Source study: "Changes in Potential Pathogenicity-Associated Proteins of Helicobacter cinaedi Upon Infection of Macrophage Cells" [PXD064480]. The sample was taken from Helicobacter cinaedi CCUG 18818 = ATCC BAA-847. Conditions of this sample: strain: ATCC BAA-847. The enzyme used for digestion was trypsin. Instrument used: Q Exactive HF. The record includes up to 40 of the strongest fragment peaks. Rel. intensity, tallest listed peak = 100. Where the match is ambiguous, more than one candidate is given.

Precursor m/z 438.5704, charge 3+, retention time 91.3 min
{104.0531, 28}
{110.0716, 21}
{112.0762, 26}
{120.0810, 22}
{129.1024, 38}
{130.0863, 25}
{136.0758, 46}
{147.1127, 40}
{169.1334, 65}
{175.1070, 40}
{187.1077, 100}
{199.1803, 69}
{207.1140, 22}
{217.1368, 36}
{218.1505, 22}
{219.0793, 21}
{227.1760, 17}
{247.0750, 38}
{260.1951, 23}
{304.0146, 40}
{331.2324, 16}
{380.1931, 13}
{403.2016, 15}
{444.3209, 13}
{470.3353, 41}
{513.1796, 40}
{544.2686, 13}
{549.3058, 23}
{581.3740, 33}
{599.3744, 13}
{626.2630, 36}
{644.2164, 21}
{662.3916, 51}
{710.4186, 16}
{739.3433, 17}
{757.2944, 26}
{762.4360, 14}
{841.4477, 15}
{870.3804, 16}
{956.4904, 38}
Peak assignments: y(1) +K 147.1127; y(2) +A 218.1505; y(3) +I 331.2324; y(4) +I 444.3209; y(5) +H 581.3740; y(6) +E 710.4186; y(7) +M 841.4477; y(8) +D 956.4904; y(9) 2+ +M 544.2686; b(2) +IL 227.1760; b(7) 870.3804; y(1)-H2O 129.1024; y(1)-NH3 130.0863; a(2) 199.1803; EHI internal 380.1931; DMEH internal 513.1796; immonium M 104.0531; immonium H 110.0716
Assignment: ILMDMEHIIAK
Assignment confidence: 99%
Mods: none; Chemical formula: C58H100N14O16S2; Error: +0.8 ppm; Intensity explained: 39%; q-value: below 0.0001; Residues the ladder does not order: none